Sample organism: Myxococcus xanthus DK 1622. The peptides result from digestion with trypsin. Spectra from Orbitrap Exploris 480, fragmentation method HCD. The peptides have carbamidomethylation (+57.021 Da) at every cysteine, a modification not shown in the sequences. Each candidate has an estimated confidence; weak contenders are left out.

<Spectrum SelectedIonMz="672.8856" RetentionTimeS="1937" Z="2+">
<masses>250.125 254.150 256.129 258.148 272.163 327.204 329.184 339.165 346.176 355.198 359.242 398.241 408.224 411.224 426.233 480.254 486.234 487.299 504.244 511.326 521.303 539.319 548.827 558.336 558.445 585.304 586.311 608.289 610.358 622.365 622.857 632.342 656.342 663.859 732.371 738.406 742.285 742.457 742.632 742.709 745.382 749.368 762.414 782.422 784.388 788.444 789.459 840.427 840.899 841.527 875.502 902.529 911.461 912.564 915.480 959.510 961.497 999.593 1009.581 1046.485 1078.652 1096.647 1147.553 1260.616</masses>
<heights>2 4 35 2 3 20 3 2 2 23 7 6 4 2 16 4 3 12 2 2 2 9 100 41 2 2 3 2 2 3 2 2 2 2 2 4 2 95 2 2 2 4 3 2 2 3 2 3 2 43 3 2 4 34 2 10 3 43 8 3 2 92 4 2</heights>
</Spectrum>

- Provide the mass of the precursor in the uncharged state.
  It comes to 1343.757 Da, via (m/z − 1.00728) × 2.

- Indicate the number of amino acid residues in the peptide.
  Its length is 13 residues.

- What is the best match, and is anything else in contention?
  TFPSAVALAQLAR (confident, 99%)

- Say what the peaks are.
  internal PSA = 256.129, internal SAVA = 329.184, b3 = 346.176, internal PSAV = 355.198, y3 = 359.242, internal PSAVA = 426.233, b5-18 = 486.234, y4 = 487.299, b5 = 504.244, internal PSAVAL = 539.319, y11^2+ = 548.827, y5 = 558.336, b6-18 = 585.304, y12^2+ = 622.365, b7-18 = 656.342, y7 = 742.457, y8 = 841.527, y9 = 912.564, y10 = 999.593, y11 = 1096.647

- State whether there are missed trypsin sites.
  No, none.

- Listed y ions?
  y3, y4, y5, y7, y8, y9, y10, y11 and y12.